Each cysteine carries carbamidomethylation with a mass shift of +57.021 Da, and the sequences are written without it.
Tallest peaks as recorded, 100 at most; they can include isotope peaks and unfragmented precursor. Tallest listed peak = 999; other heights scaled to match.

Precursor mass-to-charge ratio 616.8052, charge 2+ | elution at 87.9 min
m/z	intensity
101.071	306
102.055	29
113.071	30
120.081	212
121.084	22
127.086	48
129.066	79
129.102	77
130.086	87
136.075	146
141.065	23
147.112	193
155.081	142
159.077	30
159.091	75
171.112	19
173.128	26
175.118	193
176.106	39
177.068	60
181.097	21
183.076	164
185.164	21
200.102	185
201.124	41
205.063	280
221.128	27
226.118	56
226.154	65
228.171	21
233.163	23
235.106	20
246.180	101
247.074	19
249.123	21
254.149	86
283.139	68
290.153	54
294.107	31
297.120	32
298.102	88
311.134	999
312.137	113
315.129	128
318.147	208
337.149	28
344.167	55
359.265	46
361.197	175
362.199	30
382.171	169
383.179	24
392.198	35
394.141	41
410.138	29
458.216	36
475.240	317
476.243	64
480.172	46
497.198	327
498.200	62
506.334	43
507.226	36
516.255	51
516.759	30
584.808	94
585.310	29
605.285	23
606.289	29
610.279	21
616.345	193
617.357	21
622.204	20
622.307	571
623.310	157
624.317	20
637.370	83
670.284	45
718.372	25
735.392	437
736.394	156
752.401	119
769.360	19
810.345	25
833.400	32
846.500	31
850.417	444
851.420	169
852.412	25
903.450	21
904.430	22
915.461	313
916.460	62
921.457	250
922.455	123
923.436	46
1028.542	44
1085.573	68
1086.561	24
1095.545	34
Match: M[Oxidation]GLYDMFLVK - 0.99
Elemental formula: C57H89N11O15S2 | Theoretical neutral mass: 1231.5981 Da | Error: -1.8 ppm | Cleavages seen: 9 of 9 | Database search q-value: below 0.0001 | Observed mass: 1231.596 Da | Residues the ladder does not order: none
Annotated peaks: y1 at 147.112, y2 at 246.180, y3 at 359.265, y4 at 506.334, y5 at 637.370, y6 at 752.401, y7 at 915.461, y8 at 1028.542, y9 at 1085.573, b2 at 205.063, b3 at 318.147, y1-H2O at 129.102, y1-NH3 at 130.086, y2-H2O at 228.171, b2-CH4SO at 141.065, b3-CH4SO at 254.149, b7-CH4SO at 810.345, b8-CH4SO at 923.436, a2 at 177.068, a3 at 290.153, prec-CH4SO++ at 584.808, int. MFL at 392.198, int. DMF at 394.141, int. YDM at 410.138, int. DMFL at 507.226, immonium F at 120.081, immonium Y at 136.075, immonium F iso1 at 121.084, prec-CH4SO++ iso1 at 585.310, y7 iso1 at 916.460

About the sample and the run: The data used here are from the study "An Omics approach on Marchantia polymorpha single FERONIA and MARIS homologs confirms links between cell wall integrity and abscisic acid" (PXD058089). Organism(s): Marchantia polymorpha. Recorded for this sample: run type: fraction series; material: thallus with rhizoids; pooled conditions: Tak-1, Tak-2, Mpfer-1, Mpmri-1; extract: strong cation exchange fractionation; fraction: SCX fraction 8. Proteolysis: trypsin. Instrument used: Q Exactive Plus. Fragmentation used: HCD.